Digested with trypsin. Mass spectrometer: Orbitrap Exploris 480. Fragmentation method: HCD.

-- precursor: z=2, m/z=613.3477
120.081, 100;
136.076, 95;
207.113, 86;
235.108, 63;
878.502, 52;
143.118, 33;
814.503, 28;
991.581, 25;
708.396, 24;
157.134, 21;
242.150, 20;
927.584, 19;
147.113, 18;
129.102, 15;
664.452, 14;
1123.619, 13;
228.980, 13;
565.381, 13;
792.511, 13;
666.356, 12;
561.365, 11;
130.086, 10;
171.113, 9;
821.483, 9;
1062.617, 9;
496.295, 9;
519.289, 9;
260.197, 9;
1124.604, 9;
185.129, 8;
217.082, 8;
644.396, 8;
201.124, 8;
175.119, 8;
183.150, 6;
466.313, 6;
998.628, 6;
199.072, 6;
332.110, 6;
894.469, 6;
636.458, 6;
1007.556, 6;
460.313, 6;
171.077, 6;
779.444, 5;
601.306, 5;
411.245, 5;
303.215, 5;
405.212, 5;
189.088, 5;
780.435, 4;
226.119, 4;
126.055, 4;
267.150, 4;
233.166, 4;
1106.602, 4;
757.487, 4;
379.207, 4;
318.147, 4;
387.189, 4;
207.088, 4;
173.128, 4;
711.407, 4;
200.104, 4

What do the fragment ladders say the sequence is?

The precursor sits at m/z 613.3477 with charge 2+, so the neutral mass is 1224.681 Da.

Start at 19.018 (water plus a proton) and follow the y series from the C-terminus:
y1 147.113: +128.095 = K
y2 260.197: +113.084 = L/I
y4 460.313: +200.116 = possibly L/I + S, or T + V (order not shown)
y5 561.365: +101.052 = T
y6 708.396: +147.031 = M(+15.99)
y7 821.483: +113.087 = L/I
y8 878.502: +57.019 = G
y9 991.581: +113.079 = L/I
y10 1062.617: +71.036 = A
Delta mass, final y ion to intact peptide (MH+): 163.07 = Y

b ions: N-terminus first, starting mass one proton (1.007):
b2 235.108: +234.101 = possibly A + Y, or F + S, or H + P (order not shown)
b4 405.212: +170.104 = possibly A + V, or G + L/I (order not shown)

Putting the steps together: YALGLM[Oxidation]T(200.116 Da)LK. This is not a full sequence. L = Leu or Ile.

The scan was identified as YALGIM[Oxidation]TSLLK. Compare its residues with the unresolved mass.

200.116: SL, 200.116 by calculation
Calculated mass 1224.679 Da; observed 1224.681 Da.

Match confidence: 99%
Fragment ions: 147.113 y1 | 260.197 y2 | 460.313 y4 | 561.365 y5 | 708.396 y6 | 821.483 y7 | 411.245 y7^2 | 878.502 y8 | 991.581 y9 | 496.295 y9^2 | 1062.617 y10 | 235.108 b2 | 405.212 b4 | 129.102 y1-H2O | 130.086 y1-NH3 | 644.396 y6-CH4SO | 757.487 y7-CH4SO | 814.503 y8-CH4SO | 927.584 y9-CH4SO | 998.628 y10-CH4SO | 207.113 a2 | 143.118 int. LG-CO | 157.134 int. AL-CO | 171.077 int. TS-H2O | 171.113 int. LG | 173.128 int. SL-CO | 185.129 int. AL | 189.088 int. TS | 201.124 int. SL | 242.150 int. ALG | 318.147 int. GIM[Oxidation] | 136.076 imm Y